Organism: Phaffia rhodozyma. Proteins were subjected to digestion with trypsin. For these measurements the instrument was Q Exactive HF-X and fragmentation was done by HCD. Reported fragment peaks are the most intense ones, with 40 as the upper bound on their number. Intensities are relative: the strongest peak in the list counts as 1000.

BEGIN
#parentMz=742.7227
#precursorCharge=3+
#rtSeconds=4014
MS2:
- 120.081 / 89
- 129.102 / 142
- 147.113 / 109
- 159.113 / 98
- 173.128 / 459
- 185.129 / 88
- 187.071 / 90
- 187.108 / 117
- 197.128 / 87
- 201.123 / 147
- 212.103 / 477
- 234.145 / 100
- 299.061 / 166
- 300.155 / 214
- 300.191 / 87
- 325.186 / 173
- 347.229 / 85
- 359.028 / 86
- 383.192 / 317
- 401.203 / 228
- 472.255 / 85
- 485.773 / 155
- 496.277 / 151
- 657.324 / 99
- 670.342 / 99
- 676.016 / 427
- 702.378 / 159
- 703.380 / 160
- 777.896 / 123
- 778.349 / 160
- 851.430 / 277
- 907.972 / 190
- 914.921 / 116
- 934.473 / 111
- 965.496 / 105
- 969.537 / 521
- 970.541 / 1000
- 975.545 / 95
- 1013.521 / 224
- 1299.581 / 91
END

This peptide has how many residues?
20 amino acid residues.

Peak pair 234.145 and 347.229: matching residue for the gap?
The two peaks differ by 113.084; this matches leucine or isoleucine (L/I), residue mass 113.084.

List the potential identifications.
TVPNIFIQGK[GG]HVGGSDDLSK
How sure: high, 99%

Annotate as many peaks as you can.
imm. F (120.08), y1-H2O (129.10), y1 (147.11), a2 (173.13), b2 (201.12), y2 (234.15), int PNI (325.19), y3 (347.23), int PNIF (472.26), y12^2 (657.32), y18^3 (676.02), y14^2 (777.90), y15^2 (851.43), y16^2 (907.97), b9 (970.54), y18^2 (1013.52)